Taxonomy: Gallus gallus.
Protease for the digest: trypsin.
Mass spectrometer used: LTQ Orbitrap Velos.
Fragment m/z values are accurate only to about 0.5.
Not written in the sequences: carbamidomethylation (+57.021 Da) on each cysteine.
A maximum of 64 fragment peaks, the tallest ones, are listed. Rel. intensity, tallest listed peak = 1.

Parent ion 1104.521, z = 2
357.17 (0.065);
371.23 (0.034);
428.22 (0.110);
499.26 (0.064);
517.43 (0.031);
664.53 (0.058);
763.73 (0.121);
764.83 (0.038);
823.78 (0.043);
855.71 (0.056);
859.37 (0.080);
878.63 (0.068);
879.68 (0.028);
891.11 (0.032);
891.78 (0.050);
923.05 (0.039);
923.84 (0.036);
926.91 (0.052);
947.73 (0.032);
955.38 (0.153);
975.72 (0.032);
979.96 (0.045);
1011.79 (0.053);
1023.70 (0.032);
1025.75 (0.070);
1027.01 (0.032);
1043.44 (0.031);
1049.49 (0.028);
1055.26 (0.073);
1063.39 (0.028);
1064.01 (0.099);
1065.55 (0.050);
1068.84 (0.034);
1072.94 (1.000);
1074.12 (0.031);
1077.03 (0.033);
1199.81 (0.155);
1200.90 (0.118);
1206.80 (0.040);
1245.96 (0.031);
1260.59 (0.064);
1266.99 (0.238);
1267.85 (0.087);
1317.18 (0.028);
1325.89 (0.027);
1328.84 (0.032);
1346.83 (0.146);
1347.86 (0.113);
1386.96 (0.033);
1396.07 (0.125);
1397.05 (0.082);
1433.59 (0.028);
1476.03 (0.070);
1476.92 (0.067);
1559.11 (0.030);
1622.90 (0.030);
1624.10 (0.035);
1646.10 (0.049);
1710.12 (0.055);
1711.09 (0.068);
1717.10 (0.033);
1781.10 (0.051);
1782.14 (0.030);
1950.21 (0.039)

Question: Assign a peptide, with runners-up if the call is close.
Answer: [Acetyl]-GSIGAASM[Oxidation]EFCFDIFKELK, probability 99%

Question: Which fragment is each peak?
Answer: 357.17 b4, 371.23 y3-H2O, 428.22 b5, 499.26 b6, 517.43 y4, 664.53 y5, 855.71 y13++, 891.11 y14++, 955.38 y16++, 1011.79 y17++, 1055.26 y18++, 1199.81 y9, 1200.90 y9 iso1, 1328.84 y10-H2O, 1346.83 y10, 1347.86 y10 iso1, 1476.03 y11, 1476.92 y11 iso1, 1622.90 y12, 1624.10 y12 iso1, 1781.10 y14, 1782.14 y14 iso1

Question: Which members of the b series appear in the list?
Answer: b4, b5 and b6.

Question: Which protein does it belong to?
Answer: OVA (OVA, A0A2H4Y818), residues 2 to 20.

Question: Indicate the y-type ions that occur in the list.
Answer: y4, y5, y9, y10, y11, y12, y13, y14, y16, y17 and y18.

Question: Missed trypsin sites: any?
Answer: After K16; 1 in total.